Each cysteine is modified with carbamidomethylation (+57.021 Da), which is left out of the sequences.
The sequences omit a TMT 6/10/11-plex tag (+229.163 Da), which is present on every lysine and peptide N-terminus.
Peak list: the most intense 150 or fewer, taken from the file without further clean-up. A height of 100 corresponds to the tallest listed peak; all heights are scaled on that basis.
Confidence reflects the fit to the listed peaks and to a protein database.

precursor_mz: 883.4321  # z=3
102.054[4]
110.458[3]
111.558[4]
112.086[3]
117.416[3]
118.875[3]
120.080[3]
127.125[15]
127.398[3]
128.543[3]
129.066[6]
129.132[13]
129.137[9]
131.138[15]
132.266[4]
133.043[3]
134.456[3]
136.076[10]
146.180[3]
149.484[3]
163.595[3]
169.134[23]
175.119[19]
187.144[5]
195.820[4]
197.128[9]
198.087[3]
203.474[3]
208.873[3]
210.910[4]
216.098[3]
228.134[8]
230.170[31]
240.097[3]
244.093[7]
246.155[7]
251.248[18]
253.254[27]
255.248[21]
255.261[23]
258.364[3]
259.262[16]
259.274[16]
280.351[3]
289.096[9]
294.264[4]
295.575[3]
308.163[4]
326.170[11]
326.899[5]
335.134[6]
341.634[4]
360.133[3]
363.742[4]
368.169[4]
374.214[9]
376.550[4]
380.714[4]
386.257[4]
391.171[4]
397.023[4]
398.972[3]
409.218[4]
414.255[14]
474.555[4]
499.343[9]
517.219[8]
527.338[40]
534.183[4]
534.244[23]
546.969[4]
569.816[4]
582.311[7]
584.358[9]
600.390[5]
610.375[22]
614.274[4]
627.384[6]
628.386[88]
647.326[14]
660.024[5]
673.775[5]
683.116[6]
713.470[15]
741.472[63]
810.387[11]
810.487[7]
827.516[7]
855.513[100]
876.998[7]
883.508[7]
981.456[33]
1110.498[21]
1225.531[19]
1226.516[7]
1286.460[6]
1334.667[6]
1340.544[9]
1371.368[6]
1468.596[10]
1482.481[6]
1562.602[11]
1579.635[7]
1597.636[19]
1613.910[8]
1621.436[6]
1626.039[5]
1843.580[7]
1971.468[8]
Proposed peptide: PSLTINPVEQDDEGNYICQAR
Chance of being right: 0.99
Mass error: -0.2 ppm; Matched intensity: 66%; Cleavages seen: 17 of 20; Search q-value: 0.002; Peptide ends: one end was not made by the enzyme
Marked peaks: 102.05 [imm. E]; 112.09 [imm. R-NH3]; 127.13 [reporter ion]; 129.13 [reporter ion]; 129.14 [reporter ion]; 131.14 [reporter ion]; 133.04 [imm. C(cam)]; 136.08 [imm. Y]; 169.13 [int. PV-CO]; 175.12 [y1]; 197.13 [int. PV]; 216.10 [int. QD-CO]; 228.13 [int. IN]; 230.17 [whole tag]; 244.09 [int. QD]; 246.16 [y2]; 289.10 [int. CQ]; 308.16 [int. PVE-H2O]; 326.17 [int. PVE]; 335.13 [int. GNY]; 360.13 [int. CQA]; 374.21 [y3]; 386.26 [a2]; 414.26 [b2]; 499.34 [a3]; 517.22 [y4-NH3]; 527.34 [b3]; 534.24 [y4]; 600.39 [a4]; 610.38 [b4-H2O]; 628.39 [b4]; 647.33 [y5]; 713.47 [a5]; 741.47 [b5]; 810.39 [y6]; 827.52 [a6]; 855.51 [b6]; 981.46 [y8]; 1110.50 [y9]; 1225.53 [y10]; 1340.54 [y11]; 1468.60 [y12]; 1579.64 [y13-H2O]; 1597.64 [y13]

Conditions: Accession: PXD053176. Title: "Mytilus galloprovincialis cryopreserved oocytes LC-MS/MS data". Taxon: Mytilus galloprovincialis. Sample details: material: oocytes; multiplexed conditions: seawater control, DMSO 1.5 M, ethylene glycol 1.5 M, each cryoprotectant with flash freezing or monitored slow freezing; fraction: 3. Protease for the digest: trypsin. Which instrument? LTQ Orbitrap Elite.